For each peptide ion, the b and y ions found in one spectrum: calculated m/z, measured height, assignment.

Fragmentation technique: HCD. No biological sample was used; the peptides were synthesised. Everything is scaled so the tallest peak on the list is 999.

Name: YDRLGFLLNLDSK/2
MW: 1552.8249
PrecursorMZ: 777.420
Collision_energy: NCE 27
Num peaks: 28
147.1128 160 y1
234.1448 999 y2
349.1718 250 y3
433.2320 10 b7 2+
435.1987 80 b3
462.2558 120 y4
489.7740 20 b8 2+
546.7955 60 b9 2+
548.2827 30 b4
576.2988 200 y5
603.3375 40 b10 2+
605.3042 30 b5
638.3746 509 y11 2+
660.8510 50 b11 2+
689.3828 110 y6
695.8881 30 y12 2+
704.3670 30 b12 2+
752.3726 100 b6
802.4669 70 y7
865.4567 190 b7
949.5353 20 y8
978.5407 290 b8
1006.5568 60 y9
1092.5836 200 b9
1119.6409 50 y10
1205.6677 140 b10
1320.6947 719 b11
1407.7267 120 b12

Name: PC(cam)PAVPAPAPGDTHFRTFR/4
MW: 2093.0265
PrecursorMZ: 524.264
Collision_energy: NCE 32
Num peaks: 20
175.1190 60 y1
258.0907 170 b2
355.1435 10 b3
411.8756 270 y10 3+
423.2350 20 y3
426.1806 120 b4
432.2354 10 y6 2+
467.9056 50 y12 3+
482.7592 200 y7 2+
523.9355 30 y14 3+
525.2490 470 b5
540.2727 30 y8 2+
568.7834 100 y9 2+
617.3098 999 y10 2+
622.3018 10 b6
652.8284 150 y11 2+
693.3389 240 b7
701.3547 739 y12 2+
736.8733 80 y13 2+
785.3997 50 y14 2+

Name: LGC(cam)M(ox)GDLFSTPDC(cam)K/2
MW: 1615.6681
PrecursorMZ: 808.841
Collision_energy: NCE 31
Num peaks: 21
147.1128 50 y1
171.1128 30 b2
307.1435 430 y2
331.1435 180 b3
422.1704 60 y3
478.1789 40 b4
519.2231 999 y4
535.2003 30 b5
620.2708 210 y5
643.7732 10 y11 2+
650.2272 120 b6
707.3029 360 y6
723.7885 110 y12 2+
752.2993 40 y13 2+
763.3113 60 b7
854.3713 320 y7
910.3798 50 b8
967.4553 170 y8
1082.4823 70 y9
1139.5038 290 y10
1286.5392 100 y11

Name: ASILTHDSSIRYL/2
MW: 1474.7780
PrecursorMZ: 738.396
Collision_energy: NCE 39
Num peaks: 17
132.1019 100 y1
159.0764 120 b2
272.1605 190 b3
295.1652 60 y2
385.2445 30 b4
427.2243 50 y7 2+
451.2664 80 y3
495.7538 280 y8 2+
546.2776 80 y9 2+
564.3504 50 y4
651.3824 100 y5
659.3617 20 y11 2+
738.4145 999 y6
853.4414 669 y7
990.5003 330 y8
1091.5480 470 y9
1204.6321 230 y10

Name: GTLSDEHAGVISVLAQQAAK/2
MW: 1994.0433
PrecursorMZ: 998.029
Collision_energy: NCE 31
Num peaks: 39
147.1128 307 y1
159.0764 77 b2
218.1499 423 y2
289.1870 461 y3
359.1925 115 b4
417.2456 461 y4
474.2195 77 b5
545.3042 346 y5
584.2856 77 b12 2+
616.3413 500 y6
633.8199 77 b13 2+
690.3619 115 b14 2+
696.9016 346 y14 2+
729.4254 577 y7
740.3210 768 b7
761.4229 154 y15 2+
789.9097 77 b16 2+
811.3581 730 b8
818.9363 77 y16 2+
828.4938 115 y8
853.9390 154 b17 2+
862.4523 192 y17 2+
868.3795 384 b9
915.5258 807 y9
918.9943 77 y18 2+
967.4479 730 b10
1028.6099 615 y10
1080.5320 500 b11
1127.6783 230 y11
1167.5641 230 b12
1184.6997 999 y12
1255.7368 692 y13
1266.6324 384 b13
1379.7166 269 b14
1392.7958 230 y14
1450.7537 307 b15
1521.8384 77 y15
1578.8123 154 b16
1706.8708 77 b17

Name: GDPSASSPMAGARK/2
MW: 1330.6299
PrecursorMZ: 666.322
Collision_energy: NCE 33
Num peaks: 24
147.1128 20 y1
173.0557 20 b2
270.1085 20 b3
303.2139 10 y2
357.1405 30 b4
365.7051 30 y7 2+
409.2211 10 y8 2+
428.1776 90 b5
431.2725 50 y4
452.7371 20 y9 2+
488.2556 40 y10 2+
502.3096 40 y5
515.2096 60 b6
531.7717 60 y11 2+
580.2980 999 y12 2+
602.2416 30 b7
633.3501 30 y6
637.8115 10 y13 2+
730.4028 450 y7
817.4349 230 y8
904.4669 360 y9
975.5040 180 y10
1062.5360 160 y11
1159.5889 30 y12

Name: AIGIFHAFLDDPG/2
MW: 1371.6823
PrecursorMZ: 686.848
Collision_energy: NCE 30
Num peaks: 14
173.0921 999 y2
185.1284 70 b2
242.1499 40 b3
288.1190 110 y3
355.2340 10 b4
639.3613 80 b6
710.3984 120 b7
857.4669 100 b8
871.3945 10 y8
970.5509 70 b9
1018.4629 20 y9
1085.5779 90 b10
1188.5684 50 y11
1200.6047 390 b11

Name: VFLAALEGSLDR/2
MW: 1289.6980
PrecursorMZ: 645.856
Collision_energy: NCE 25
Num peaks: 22
175.1190 60 y1
247.1441 999 b2
290.1459 60 y2
360.2282 519 b3
403.2299 180 y3
430.7273 30 y8 2+
431.2653 250 b4
466.2458 20 y9 2+
490.2620 110 y4
502.3024 270 b5
522.7878 230 y10 2+
547.2834 649 y5
596.3220 60 y11 2+
615.3865 140 b6
676.3260 609 y6
744.4291 80 b7
789.4101 559 y7
801.4505 20 b8
860.4472 609 y8
931.4843 579 y9
1044.5684 420 y10
1191.6368 30 y11

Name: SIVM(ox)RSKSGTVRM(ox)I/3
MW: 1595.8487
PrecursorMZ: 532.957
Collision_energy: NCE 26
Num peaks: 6
201.1234 285 b2
409.7313 143 b7 2+
453.2473 143 b8 2+
649.3394 143 y11 2+
698.8736 999 y12 2+
779.4080 285 y7

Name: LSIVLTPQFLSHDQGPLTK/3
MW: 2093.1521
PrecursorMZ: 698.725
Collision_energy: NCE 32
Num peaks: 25
147.1128 60 y1
201.1234 290 b2
248.1605 110 y2
314.2074 200 b3
413.2758 120 b4
458.2973 60 y4
491.7513 10 y9 2+
515.3188 100 y5
621.8275 50 y11 2+
643.3774 100 y6
685.8568 50 y12 2+
734.3832 999 y13 2+
758.4043 70 y7
784.9070 380 y14 2+
841.4490 180 y15 2+
890.9832 110 y16 2+
895.4632 100 y8
947.5253 30 y17 2+
982.4952 210 y9
991.0413 20 y18 2+
1095.5793 100 y10
1242.6477 110 y11
1370.7063 20 y12
1467.7590 120 y13
1568.8068 20 y14

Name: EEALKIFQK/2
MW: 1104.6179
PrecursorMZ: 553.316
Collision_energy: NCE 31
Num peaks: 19
147.1128 669 y1
259.0925 659 b2
275.1714 290 y2
330.1296 539 b3
332.2130 110 y5 2+
388.7551 160 y6 2+
422.2398 789 y3
424.2737 619 y7 2+
443.2137 130 b4
488.7949 270 y8 2+
535.3239 929 y4
571.3086 80 b5
663.4188 999 y5
684.3926 230 b6
776.5029 480 y6
831.4611 160 b7
847.5400 819 y7
959.5197 110 b8
976.5826 80 y8

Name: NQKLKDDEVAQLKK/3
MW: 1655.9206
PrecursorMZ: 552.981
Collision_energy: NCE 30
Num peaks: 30
147.1128 450 y1
243.1088 400 b2
275.2078 200 y2
294.1974 100 y5 2+
343.7316 100 y6 2+
364.2085 100 b6 2+
388.2918 150 y3
408.2529 100 y7 2+
421.7220 250 b7 2+
465.7664 100 y8 2+
484.2878 150 b4
486.2433 150 b8 2+
516.3504 200 y4
523.2798 150 y9 2+
535.7775 150 b9 2+
571.2960 50 b10 2+
587.3875 899 y5
635.3253 200 b11 2+
643.8694 400 y11 2+
686.4559 300 y6
691.8674 100 b12 2+
707.9169 999 y12 2+
755.9149 100 b13 2+
771.9461 100 y13 2+
815.4985 150 y7
842.4366 50 b7
930.5255 100 y8
971.4792 100 b8
1045.5524 100 y9
1141.5848 50 b10

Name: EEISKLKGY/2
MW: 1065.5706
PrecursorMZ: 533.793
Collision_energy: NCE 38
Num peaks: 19
182.0812 599 y1
239.1026 509 y2
259.0925 999 b2
304.6920 40 y5 2+
348.2080 210 y6 2+
367.1976 979 y3
372.1765 50 b3
404.7500 150 y7 2+
443.2556 50 b8 2+
459.2086 20 b4
469.2713 40 y8 2+
480.2816 340 y4
587.3035 10 b5
608.3766 210 y5
695.4086 539 y6
700.3876 40 b6
808.4927 150 y7
885.5040 40 b8
937.5353 20 y8